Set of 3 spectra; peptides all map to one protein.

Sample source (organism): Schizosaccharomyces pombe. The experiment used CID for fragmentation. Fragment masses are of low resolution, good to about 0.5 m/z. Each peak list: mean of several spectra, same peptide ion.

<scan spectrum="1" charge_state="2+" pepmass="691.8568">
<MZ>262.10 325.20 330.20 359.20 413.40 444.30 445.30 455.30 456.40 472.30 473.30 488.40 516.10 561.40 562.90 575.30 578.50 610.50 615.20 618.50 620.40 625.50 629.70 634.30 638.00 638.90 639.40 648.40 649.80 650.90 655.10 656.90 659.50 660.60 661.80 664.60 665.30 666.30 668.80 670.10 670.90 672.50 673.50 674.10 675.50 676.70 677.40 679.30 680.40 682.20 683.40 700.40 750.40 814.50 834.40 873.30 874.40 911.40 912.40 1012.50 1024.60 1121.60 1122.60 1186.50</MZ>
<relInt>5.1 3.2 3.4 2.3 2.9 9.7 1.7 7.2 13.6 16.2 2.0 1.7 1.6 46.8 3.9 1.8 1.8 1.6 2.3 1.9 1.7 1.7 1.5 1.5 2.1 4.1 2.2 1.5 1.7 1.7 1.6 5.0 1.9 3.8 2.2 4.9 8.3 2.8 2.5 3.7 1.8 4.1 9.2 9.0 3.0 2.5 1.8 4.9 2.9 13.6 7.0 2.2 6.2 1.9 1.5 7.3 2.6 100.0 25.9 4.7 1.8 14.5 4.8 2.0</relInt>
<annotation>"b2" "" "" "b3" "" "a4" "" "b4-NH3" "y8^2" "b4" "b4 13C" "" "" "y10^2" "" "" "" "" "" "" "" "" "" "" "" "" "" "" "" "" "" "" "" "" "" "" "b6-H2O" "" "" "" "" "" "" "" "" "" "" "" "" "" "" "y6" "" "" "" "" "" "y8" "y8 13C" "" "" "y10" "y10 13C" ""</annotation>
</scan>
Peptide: FNPIPNPDAELR
Confidence: 99%

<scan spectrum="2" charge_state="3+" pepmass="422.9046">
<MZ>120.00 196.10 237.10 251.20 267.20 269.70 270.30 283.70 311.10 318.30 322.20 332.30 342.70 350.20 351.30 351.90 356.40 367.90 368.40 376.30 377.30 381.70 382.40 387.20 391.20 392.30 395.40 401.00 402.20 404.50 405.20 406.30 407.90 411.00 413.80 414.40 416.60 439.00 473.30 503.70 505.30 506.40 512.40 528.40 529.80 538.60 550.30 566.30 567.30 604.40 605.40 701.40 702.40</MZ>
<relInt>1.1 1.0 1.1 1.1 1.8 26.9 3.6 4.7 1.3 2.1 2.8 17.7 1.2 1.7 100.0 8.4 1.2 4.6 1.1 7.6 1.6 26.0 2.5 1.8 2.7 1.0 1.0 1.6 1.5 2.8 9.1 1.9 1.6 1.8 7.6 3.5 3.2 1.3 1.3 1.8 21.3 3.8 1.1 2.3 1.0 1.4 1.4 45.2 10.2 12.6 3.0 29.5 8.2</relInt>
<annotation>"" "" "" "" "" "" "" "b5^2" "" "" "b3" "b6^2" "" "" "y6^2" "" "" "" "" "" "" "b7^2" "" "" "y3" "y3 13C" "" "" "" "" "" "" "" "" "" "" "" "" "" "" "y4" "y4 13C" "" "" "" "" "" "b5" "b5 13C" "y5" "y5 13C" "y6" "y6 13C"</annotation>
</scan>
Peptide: AHLPFPVNFPK
Confidence: 99%

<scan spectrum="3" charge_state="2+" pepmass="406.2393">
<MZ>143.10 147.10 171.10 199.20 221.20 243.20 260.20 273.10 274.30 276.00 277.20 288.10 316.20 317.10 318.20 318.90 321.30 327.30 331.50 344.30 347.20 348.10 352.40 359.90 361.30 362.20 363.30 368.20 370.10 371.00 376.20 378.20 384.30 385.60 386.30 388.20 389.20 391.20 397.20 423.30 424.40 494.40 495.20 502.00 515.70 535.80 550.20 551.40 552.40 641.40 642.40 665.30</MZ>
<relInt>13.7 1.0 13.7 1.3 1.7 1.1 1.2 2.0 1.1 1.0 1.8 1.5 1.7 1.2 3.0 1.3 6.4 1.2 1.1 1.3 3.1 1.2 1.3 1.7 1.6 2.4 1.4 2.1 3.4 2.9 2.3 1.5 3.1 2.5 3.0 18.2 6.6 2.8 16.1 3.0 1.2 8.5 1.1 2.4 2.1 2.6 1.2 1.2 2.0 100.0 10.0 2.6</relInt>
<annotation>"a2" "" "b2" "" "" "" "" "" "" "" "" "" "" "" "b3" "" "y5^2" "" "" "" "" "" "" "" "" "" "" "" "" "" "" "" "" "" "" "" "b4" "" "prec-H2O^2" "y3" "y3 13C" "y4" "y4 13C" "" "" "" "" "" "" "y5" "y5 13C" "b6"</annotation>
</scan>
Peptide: GIFAYLK
Confidence: 99%

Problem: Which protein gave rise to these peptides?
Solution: Uncharacterized protein C31F10.16 (SPBC31F10.16, P87317).

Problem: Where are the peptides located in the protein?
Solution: FNPIPNPDAELR (170-181), GIFAYLK (215-221), AHLPFPVNFPK (354-364).

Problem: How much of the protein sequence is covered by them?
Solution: A total of 30 of 649 residues (5%).